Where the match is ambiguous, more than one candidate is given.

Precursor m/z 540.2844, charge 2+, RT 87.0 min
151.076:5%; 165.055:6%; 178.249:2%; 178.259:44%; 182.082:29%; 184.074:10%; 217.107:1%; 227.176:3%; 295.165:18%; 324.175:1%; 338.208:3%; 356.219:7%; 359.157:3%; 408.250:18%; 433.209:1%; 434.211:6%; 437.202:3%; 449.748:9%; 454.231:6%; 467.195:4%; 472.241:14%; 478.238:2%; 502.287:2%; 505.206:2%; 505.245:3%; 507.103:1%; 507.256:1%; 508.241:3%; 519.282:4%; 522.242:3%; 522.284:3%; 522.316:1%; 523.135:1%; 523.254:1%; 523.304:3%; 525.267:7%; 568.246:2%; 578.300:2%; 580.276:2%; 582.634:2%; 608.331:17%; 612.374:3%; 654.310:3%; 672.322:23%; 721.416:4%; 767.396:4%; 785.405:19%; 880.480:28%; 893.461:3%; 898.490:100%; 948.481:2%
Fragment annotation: y1 182.082 | y2 295.165 | y3 408.250 | y5 608.331 | y6 721.416 | y8 893.461 | b4 359.157 | b5 472.241 | b7 672.322 | b8 785.405 | b9 898.490 | y4-H2O 519.282 | b5-H2O 454.231 | b6-H2O 525.267 | b7-H2O 654.310 | b8-H2O 767.396 | b9-H2O 880.480 | int LL 227.176 | int ELL-H2O 338.208 | int ELL 356.219
ID: SVGDLAELLY, very strong
Mods: none; Elemental formula: C49H78N10O17; Monoisotopic mass: 1078.5546 Da; Error: -0.4 ppm; Share of listed intensity explained: 71%; Bond coverage: 6 of 9; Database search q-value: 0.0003; From protein: CASP8 and FADD-like apoptosis regulator (CFLAR, O15519); Protein positions: 51-60; Species: Homo sapiens; Order not fixed by the main ion series: S1-V2, G3-D4, A6-E7

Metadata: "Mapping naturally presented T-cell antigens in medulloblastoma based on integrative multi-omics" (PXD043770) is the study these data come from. Organism(s): Homo sapiens. Sample details: material: brain tumor tissue; clinical group: medulloblastoma; extract: HLA class I immunoprecipitation (W6/32). The workflow contained no protease digestion step. Mass spectrometer Orbitrap Fusion Lumos, fragmentation CID.